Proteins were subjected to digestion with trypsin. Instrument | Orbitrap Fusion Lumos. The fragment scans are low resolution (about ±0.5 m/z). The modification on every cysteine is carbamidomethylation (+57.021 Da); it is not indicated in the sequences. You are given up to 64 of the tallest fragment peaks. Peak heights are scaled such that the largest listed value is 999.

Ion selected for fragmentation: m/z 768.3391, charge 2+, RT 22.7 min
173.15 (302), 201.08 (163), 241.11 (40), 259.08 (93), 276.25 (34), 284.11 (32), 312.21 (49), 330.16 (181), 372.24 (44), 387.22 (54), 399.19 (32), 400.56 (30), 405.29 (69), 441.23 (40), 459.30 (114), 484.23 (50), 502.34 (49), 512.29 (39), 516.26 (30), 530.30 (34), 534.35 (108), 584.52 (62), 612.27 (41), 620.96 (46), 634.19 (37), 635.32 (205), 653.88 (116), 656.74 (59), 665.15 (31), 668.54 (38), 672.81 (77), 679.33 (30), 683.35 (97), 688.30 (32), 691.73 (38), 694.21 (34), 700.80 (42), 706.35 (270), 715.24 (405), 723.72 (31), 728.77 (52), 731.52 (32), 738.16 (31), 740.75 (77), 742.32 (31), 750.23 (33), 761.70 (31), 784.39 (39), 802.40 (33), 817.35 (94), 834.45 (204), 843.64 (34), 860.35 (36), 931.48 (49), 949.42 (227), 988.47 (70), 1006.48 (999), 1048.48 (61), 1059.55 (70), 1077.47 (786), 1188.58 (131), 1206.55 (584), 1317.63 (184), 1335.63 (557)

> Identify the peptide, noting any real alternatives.
SLEEAGDQATEEEK, 0.99

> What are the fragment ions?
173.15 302 a(2)
201.08 163 b(2)
241.11 40 unknown
259.08 93 y(2)-NH3
276.25 34 y(2)
284.11 32 unknown
312.21 49 b(3)-H2O
330.16 181 b(3)
372.24 44 unknown
387.22 54 y(3)-H2O
399.19 32 unknown
400.56 30 unknown
405.29 69 y(3)
441.23 40 b(4)-H2O
459.30 114 b(4)
484.23 50 unknown
502.34 49 a(5)
512.29 39 b(5)-H2O
516.26 30 y(4)-H2O
530.30 34 b(5)
534.35 108 y(4)
584.52 62 unknown
612.27 41 unknown
620.96 46 unknown
634.19 37 unknown
635.32 205 y(5)
653.88 116 unknown
656.74 59 unknown
665.15 31 unknown
668.54 38 unknown
672.81 77 unknown
679.33 30 unknown
683.35 97 unknown
688.30 32 y(6)-H2O
691.73 38 unknown
694.21 34 unknown
700.80 42 unknown
706.35 270 y(6)
715.24 405 unknown
723.72 31 unknown
728.77 52 unknown
731.52 32 unknown
738.16 31 unknown
740.75 77 unknown
742.32 31 unknown
750.23 33 unknown
761.70 31 unknown
784.39 39 unknown
802.40 33 a(8)
817.35 94 y(7)-NH3
834.45 204 y(7)
843.64 34 unknown
860.35 36 unknown
931.48 49 y(8)-H2O
949.42 227 y(8)
988.47 70 y(9)-H2O
1006.48 999 y(9)
1048.48 61 unknown
1059.55 70 y(10)-H2O
1077.47 786 y(10)
1188.58 131 y(11)-H2O
1206.55 584 y(11)
1317.63 184 y(12)-H2O
1335.63 557 y(12)

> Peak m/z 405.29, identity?
The signal at m/z 405.29 is annotated y(3): the last 3 residues (EEK), charge 1+.